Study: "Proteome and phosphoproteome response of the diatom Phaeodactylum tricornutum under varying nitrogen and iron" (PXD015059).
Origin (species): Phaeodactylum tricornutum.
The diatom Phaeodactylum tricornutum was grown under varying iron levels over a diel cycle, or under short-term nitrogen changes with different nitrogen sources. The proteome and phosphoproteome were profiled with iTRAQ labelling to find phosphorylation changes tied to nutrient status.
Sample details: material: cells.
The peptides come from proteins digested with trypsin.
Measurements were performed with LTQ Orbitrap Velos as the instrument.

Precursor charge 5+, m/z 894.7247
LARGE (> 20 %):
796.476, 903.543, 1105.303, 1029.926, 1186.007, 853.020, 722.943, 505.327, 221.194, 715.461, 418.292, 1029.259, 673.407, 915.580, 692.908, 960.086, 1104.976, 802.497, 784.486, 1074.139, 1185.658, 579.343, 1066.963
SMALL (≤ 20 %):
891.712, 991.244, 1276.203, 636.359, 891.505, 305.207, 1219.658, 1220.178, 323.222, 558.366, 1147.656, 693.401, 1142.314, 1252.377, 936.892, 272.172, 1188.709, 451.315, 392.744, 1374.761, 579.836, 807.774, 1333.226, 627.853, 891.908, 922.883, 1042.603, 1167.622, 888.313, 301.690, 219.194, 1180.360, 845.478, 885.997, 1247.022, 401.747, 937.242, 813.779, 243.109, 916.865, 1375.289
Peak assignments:
* 272.172 = y2 +PR
* 558.366 = y7++
* 673.407 = y9++ +TE
* 722.943 = y10++ +V
* 796.476 = y11++ +F
* 853.020 = y12++ +L
* 903.543 = y13++ +T
* 960.086 = y14++ +L
* 1074.139 = y16++ +DL
* 1029.259 = y21+++
* 1066.963 = y22+++ +I
* 1104.976 = y23+++ +N
* 1147.656 = y24+++ +Q
* 1185.658 = y25+++ +N
* 1252.377 = y27+++ +SL
* 418.292 = b1 +(+304.21)-L
* 505.327 = b2 +S
* 715.461 = b4 +PI
* 802.497 = b5 +S
* 915.580 = b6 +L
* 1219.658 = b16++
* 1276.203 = b17++ +L
* 784.486 = b5-H2O
* 1374.761 = b19-NH3++
* 243.109 = int. NQ
* 1105.303 = y23+++ isotope
Suggested sequence: (+304.21)-LSPISLNQNIDYK(+304.21)DIDLLTLFVTEQGK(+304.21)ILPR (99%)
Modified residues: an iTRAQ 8-plex tag on the N-terminus, an iTRAQ 8-plex tag on K13 and an iTRAQ 8-plex tag on K27
Chemical formula: C183[13C]21H338N49[15N]3O58
Theoretical neutral mass: 4468.5713 Da
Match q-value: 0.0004
From protein: Small ribosomal subunit protein bS18c (rps18, A0T0D4)
Residues: 8-38
Measured neutral mass: 4468.587 Da
Stretches of unproven order: P3-I4, D11-I15, T23-E24, Q25-L29, P30-R31